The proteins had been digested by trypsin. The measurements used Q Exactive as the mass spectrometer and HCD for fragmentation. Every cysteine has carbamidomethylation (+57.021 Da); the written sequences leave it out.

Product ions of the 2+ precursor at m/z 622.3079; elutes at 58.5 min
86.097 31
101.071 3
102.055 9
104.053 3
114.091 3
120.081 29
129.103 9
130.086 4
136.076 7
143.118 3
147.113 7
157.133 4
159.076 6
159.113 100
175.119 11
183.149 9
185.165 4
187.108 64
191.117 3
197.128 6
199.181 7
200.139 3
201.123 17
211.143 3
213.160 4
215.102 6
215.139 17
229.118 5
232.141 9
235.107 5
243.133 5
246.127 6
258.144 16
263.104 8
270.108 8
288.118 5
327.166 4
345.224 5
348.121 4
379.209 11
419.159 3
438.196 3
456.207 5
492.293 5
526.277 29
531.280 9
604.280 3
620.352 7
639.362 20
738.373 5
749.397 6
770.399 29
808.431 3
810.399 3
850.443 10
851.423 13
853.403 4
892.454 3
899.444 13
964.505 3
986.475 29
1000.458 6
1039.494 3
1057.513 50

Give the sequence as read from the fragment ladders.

From precursor m/z 622.3079 and charge 2+, the neutral mass comes to 1242.601 Da.

The y ladder begins at 19.018 (water plus a proton) and is read from the C-terminus:
y1 175.119: +156.101 = R
y2 232.141: +57.022 = G
y3 379.209: +147.068 = F
y4 526.277: +147.068 = F
y5 639.362: +113.085 = L/I
y6 770.399: +131.037 = M
y7 899.444: +129.045 = E
y8 986.475: +87.031 = S
y9 1057.513: +71.038 = A
Remaining mass between the last y ion and MH+: 186.10 = a mass that would fit W, or S + V

Beginning at a proton (1.007), read the b ions from the N-terminus:
b2 187.108: +186.101 = a mass that would fit S + V
b3 258.144: +71.036 = A

What the steps support is [gap 186.101]ASEMLFFGR; they leave the rest open. Any L could be I.

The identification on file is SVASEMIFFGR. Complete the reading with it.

SV accounts for the 186.101 gap (calc. 186.100).
The peptide's calculated mass is 1242.607 Da.

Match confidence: secure
Annotation: [(86.097, "Imm-L/I"), (102.055, "Imm-E"), (104.053, "Imm-M"), (120.081, "Imm-F"), (159.076, "AS internal"), (159.113, "a2"), (175.119, "y1"), (187.108, "b2"), (232.141, "y2"), (258.144, "b3"), (270.108, "ASE-H2O internal"), (288.118, "ASE internal"), (327.166, "b4-H2O"), (348.121, "SEM internal"), (379.209, "y3"), (419.159, "ASEM internal"), (456.207, "b5-H2O"), (526.277, "y4"), (639.362, "y5"), (770.399, "y6"), (899.444, "y7"), (986.475, "y8"), (1039.494, "y9-H2O"), (1057.513, "y9")]